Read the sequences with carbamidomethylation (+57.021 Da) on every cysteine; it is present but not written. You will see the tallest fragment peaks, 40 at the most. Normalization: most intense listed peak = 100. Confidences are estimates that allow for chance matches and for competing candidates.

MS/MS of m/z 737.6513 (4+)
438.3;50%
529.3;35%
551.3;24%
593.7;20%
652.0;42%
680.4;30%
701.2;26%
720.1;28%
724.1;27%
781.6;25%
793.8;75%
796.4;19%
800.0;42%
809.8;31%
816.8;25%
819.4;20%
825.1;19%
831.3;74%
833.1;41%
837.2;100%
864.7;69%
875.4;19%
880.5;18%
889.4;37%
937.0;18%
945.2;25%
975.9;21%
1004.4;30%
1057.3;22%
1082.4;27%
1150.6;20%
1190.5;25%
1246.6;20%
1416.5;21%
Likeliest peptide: ELLFTTPGALQHLSGVILFEETLYQK
Chance of being right: 90%
Next best: none close
Modified residues: none
Molecular formula: C138H215N31O40
Precursor error: +0.6 ppm
Intensity explained: 26%
Stretches of unproven order: E1-V16, F19-E20, E21-T22, Y24-K26
Annotated peaks: 438.3 y3 | 529.3 y8(2+) | 551.3 y4 | 781.6 y6 | 833.1 b16(2+) | 889.4 y15(2+) or b17(2+) | 937.0 b18-H2O(2+) | 1057.3 y8 | 1190.5 b22-H2O(2+) or b22-NH3(2+) | 1246.6 b23-H2O(2+)

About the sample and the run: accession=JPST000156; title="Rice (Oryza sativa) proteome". The sample was taken from Oryza sativa. The sample: material: undifferentiated cultured cells; extract: tryptic digest. Digestion protease: trypsin. Mass spectrometer: LTQ Orbitrap. Fragments were measured at unit resolution, so match them within 0.5 m/z.